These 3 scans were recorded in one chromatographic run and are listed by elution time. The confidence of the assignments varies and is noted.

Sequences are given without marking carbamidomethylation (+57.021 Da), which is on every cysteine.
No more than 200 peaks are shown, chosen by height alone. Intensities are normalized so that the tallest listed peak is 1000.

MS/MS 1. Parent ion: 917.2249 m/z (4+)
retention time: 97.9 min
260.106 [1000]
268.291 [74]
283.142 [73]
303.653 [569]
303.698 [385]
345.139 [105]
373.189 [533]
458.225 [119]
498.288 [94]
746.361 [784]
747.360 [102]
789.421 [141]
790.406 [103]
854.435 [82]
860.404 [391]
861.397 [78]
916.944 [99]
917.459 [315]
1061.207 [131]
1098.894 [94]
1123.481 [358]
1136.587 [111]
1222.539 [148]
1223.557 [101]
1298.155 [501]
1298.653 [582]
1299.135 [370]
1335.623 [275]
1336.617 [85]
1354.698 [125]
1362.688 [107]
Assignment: MQIISQEIKPGQQLATVRDLAEEAGVNPNTMQR, possible, 60%; else none of these, possible, 40%
Measured neutral mass: 3664.870 Da
Explained peaks: 746.361 is y6, 860.404 is y7, 1298.155 is y24(2+), 260.106 is b2, 373.189 is b3, 789.421 is b14-NH3(2+), 283.142 is internal PGQ, 345.139 is internal SQE, 458.225 is internal ISQE, 747.360 is y6 13C, 1298.653 is y24(2+) 13C

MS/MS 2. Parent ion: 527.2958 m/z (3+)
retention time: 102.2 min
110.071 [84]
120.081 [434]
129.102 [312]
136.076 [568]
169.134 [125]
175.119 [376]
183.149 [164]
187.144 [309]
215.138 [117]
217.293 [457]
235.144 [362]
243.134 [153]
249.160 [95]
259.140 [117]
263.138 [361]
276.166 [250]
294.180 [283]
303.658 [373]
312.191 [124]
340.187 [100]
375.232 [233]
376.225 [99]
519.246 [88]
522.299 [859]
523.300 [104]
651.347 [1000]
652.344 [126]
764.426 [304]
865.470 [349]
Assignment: VYIEPITIEFVTR, confident, 99%
Formula: C75H118N16O21
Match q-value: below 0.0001
From protein: Carbamoyl phosphate synthase large chain (carB, Q8DUP3)
Measured neutral mass: 1578.866 Da
Order not shown by the fragments: V1-Y2, E4-I6
Explained peaks: 175.119 is y1, 276.166 is y2, 375.232 is y3, 522.299 is y4, 651.347 is y5, 764.426 is y6, 865.470 is y7, 263.138 is b2, 376.225 is b3, 259.140 is y2-NH3, 235.144 is a2, 187.144 is internal IT-CO, 215.138 is internal IT, 243.134 is internal IE, 294.180 is internal PIT-H2O, 312.191 is internal PIT, 340.187 is internal IEP, 120.081 is immonium F, 136.076 is immonium Y, 523.300 is y4 13C, 652.344 is y5 13C

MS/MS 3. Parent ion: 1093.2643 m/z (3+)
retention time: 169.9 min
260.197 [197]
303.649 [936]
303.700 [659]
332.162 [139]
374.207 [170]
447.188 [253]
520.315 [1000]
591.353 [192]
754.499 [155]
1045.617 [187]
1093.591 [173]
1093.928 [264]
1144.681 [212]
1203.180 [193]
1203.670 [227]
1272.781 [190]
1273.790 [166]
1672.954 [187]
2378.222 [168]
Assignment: KAPSFDDLSTSTEILETGIKVIDLLAPYLK, possible, 60%; else none of these, possible, 40%
Measured neutral mass: 3276.771 Da
Explained peaks: 260.197 is y2, 520.315 is y4, 591.353 is y5, 1045.617 is y9, 1144.681 is y10, 1272.781 is y11, 1672.954 is y15, 332.162 is internal PSF, 374.207 is internal PYL, 447.188 is internal PSFD, 1273.790 is y11 13C

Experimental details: Sample organism: Streptococcus mutans serotype C. Sample details: material: cytoplasmic membrane; medium: Terleckyj defined medium; genotype: wild type. The enzyme used for digestion was trypsin. The mass spectrometer used for acquisition was Q Exactive HF.